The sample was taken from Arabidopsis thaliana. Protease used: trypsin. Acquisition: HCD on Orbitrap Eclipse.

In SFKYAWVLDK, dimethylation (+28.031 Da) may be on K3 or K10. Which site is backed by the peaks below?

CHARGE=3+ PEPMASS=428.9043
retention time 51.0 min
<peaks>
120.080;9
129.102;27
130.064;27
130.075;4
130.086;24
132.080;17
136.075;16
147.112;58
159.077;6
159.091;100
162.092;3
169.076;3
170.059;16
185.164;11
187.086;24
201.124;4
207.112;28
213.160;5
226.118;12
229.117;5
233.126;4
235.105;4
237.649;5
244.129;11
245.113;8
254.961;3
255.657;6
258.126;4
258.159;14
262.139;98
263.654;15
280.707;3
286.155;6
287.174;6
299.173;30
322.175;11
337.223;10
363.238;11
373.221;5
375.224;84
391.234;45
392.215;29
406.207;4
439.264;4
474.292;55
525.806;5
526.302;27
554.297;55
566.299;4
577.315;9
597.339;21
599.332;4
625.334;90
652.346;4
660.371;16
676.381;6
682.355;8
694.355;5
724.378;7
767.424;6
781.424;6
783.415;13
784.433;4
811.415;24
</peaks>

Modification at K3 explains y2 at 262.139, y3 at 375.224 and b5 at 625.334; modification at K10 does not. Localized to K3: SFK(me2)YAWVLDK.

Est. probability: 0.90
Explained peaks:
147.112: y1
262.139: y2
375.224: y3
474.292: y4
237.649: y4^2
660.371: y5
525.806: y8^2
599.332: y9^2
235.105: b2
391.234: b3
554.297: b4
625.334: b5
811.415: b6
406.207: b6^2
129.102: y1-H2O
130.086: y1-NH3
244.129: y2-H2O
245.113: y2-NH3
322.175: y5-NH3^2
373.221: b3-H2O
207.112: a2
363.238: a3
526.302: a4
597.339: a5
783.415: a6
185.164: internal-VL-CO
201.124: internal-LD-CO
213.160: internal-VL
229.117: internal-LD
258.159: internal-WV-CO
286.155: internal-WV
577.315: internal-K(me2)YAW
120.080: immonium F
136.075: immonium Y
159.091: immonium W